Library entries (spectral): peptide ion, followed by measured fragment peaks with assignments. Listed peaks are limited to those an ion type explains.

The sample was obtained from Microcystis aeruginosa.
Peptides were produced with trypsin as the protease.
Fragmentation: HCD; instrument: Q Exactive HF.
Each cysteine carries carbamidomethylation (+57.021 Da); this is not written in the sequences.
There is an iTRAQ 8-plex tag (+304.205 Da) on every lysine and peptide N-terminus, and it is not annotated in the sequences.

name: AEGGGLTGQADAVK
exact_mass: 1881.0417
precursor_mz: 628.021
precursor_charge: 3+
n,mz,Abundance,assignment
1,101.07,27,Q immonium
2,305.21,15,whole tag
3,376.25,45,b1
4,451.32,100,y1
5,505.29,30,b2
6,550.38,37,y2
7,562.31,16,b3
8,619.33,24,b4
9,621.42,25,y3
10,676.36,60,b5
11,736.45,15,y4
12,761.45,7,a6
13,789.44,15,b6
14,929.50,18,b8-H2O
ID confidence: 99%